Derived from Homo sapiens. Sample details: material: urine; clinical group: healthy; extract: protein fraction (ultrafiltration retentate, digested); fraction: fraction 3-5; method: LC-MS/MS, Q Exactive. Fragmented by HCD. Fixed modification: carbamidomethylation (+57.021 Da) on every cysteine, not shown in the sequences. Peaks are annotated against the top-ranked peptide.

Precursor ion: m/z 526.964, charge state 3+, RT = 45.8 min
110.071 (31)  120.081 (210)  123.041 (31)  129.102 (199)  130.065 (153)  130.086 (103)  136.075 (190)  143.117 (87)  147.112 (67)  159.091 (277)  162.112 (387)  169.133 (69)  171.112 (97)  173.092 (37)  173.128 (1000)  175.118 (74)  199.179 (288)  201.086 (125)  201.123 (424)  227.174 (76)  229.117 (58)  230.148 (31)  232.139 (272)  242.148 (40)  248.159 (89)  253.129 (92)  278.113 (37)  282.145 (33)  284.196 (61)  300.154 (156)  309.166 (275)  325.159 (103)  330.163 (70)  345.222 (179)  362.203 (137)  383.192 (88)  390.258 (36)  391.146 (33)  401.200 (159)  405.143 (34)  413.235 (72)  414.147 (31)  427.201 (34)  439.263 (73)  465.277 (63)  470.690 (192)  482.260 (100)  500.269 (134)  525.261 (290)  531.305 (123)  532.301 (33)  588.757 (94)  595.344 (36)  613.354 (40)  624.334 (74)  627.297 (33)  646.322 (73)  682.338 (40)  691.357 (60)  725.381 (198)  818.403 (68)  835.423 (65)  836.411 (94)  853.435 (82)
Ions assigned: {"147.112": "y1", "248.159": "y2", "362.203": "y3", "525.261": "y4", "624.334": "y5", "725.381": "y6", "853.435": "y7", "201.123": "b2", "330.163": "b3", "401.200": "b4", "500.269": "b5", "613.354": "b6", "129.102": "y1-H2O", "130.086": "y1-NH3", "230.148": "y2-H2O", "173.092": "y3-NH3++", "835.423": "y7-H2O", "836.411": "y7-NH3", "531.305": "y9-H2O++", "383.192": "b4-H2O", "482.260": "b5-H2O", "595.344": "b6-H2O", "173.128": "a2", "143.117": "int(AV-CO)", "171.112": "int(AV)", "199.179": "int(LI-CO)", "201.086": "int(EA)", "227.174": "int(LI)", "242.148": "int(IQ)", "278.113": "int(YN)", "282.145": "int(EAV-H2O)", "284.196": "int(AVL)", "300.154": "int(EAV)", "413.235": "int(LEAV)", "136.075": "Y immonium"}
Sequence: SLEAVLIQTVYNTK - 0.99
Share of listed intensity explained: 61% | Bond coverage: 12 of 13 | Measured neutral mass: 1577.870 Da